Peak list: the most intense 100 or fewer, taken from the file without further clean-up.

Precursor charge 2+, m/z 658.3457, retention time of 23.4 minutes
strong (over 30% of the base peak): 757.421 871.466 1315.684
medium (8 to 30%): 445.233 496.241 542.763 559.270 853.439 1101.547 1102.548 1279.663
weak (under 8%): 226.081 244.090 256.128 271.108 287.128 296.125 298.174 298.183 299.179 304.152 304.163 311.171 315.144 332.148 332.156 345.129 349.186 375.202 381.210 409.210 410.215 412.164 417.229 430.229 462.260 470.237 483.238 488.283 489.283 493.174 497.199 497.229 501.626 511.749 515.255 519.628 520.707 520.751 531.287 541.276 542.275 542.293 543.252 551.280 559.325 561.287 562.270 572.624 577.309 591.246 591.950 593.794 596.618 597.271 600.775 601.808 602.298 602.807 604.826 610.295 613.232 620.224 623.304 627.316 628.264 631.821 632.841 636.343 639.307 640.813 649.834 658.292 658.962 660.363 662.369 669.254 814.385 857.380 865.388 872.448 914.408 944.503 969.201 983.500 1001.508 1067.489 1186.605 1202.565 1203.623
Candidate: ITTENPTALAER
ID confidence: 99%
Formula: C55H94N16O21 | Calculated monoisotopic mass: 1314.6779 Da | Precursor mass error: -0.8 ppm | Backbone bonds with an ion: 9 of 11 | Organism: Brucella abortus | Measured neutral mass: 1314.677 Da | Peptide ends: one end was not made by the enzyme | Residues whose order the peaks leave open: T3-E4, E11-R12
Interpreted peaks:
mz,ion
304.163,y2
375.202,y3
488.283,y4
559.325,y5
660.363,y6
757.421,y7
871.466,y8
1101.547,y10
551.280,y10(2+)
601.808,y11(2+)
445.233,b4
559.270,b5
542.293,y5-17
853.439,y8-18
983.500,y9-17
542.275,y10-18(2+)
542.763,y10-17(2+)
298.174,b3-18
639.307,b6-17
649.834,p-17(2+)
1315.684,p
332.148,int(TTE)
1102.548,y10 13C

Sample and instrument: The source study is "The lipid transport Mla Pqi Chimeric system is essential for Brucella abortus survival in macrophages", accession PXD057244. The origin of the sample is Brucella abortus. The sample: material: cell lysate; extract: Strep-tag affinity pull-down of MpcA (MagStrep XT beads). The protease here was trypsin. The instrument used was timsTOF Pro.